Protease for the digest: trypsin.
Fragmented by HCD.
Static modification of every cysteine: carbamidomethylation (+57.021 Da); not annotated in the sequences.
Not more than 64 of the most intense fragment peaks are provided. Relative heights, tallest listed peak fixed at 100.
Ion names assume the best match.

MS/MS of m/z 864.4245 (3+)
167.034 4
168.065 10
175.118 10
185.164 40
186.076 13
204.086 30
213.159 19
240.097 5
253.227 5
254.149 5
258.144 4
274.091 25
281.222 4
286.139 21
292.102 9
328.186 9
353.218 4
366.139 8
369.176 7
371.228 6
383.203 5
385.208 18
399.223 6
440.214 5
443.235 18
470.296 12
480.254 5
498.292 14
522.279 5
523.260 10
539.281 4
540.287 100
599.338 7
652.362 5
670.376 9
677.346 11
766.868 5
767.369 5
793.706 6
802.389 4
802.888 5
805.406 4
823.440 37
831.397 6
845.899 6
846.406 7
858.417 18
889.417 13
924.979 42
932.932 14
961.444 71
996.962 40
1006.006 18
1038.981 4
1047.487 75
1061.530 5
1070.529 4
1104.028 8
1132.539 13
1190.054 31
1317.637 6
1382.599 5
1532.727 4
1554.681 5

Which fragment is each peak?
175.118 y1+, 185.164 a2+, 213.159 b2+, 286.139 LDG internal, 328.186 b3+, 385.208 b4+, 399.223 LDGL internal, 443.235 y4+, 470.296 a5+, 498.292 b5+, 523.260 y5-NH3+, 540.287 y5+, 599.338 b6+, 652.362 b7-H2O+, 670.376 b7+, 677.346 y6+, 766.868 y13++, 767.369 y13++ iso1, 793.706 y23+++, 802.389 y14++, 802.888 y14++ iso1, 805.406 y7+, 831.397 y24+++, 845.899 y15++, 846.406 y15++ iso1, 858.417 precursor-H2O+++, 889.417 y16++, 932.932 y17++, 961.444 y18++, 996.962 y19++, 1038.981 y20-NH3++, 1047.487 y20++, 1061.530 y9+, 1104.028 y21++, 1132.539 y22++, 1190.054 y23++, 1317.637 y11+, 1532.727 y13+

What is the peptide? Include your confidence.
VLDGLTAGSSSASQQQQQQHPPGNR (very strong)